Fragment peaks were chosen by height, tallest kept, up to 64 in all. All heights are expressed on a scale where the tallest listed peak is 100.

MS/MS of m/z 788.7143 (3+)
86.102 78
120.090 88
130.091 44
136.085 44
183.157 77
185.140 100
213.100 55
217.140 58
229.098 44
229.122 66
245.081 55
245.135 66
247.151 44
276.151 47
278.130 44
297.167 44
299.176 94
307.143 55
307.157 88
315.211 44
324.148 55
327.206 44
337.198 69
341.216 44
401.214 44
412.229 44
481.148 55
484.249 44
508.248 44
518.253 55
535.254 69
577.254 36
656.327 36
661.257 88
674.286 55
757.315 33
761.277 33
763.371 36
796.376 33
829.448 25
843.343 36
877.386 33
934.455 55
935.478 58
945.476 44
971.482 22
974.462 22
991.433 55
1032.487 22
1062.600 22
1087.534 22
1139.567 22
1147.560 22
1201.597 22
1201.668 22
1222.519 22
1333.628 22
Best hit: ALNIVFMGMGEPLNNLDEVC[Carbamidomethyl]K
Match probability: 90%
Mods: carbamidomethylation on C20
Elemental formula: C102H166N26O32S3
Monoisotopic mass: 2363.1324 Da
Precursor mass error: -4.8 ppm
Explained intensity: 12%
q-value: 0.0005
Precursor neutral mass: 2363.121 Da
Order taken from the database: A1-N3, I4-E11, P12-L13, L16-D17, E18-V19, C20-K21
Identified fragments: b3 299.176; y2 307.143; y4 535.254; y6 763.371; y8 991.433; y10 1201.597

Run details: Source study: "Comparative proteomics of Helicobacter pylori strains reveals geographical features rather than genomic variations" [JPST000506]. Sample details: organism: Helicobacter pylori. The enzyme used for digestion was trypsin.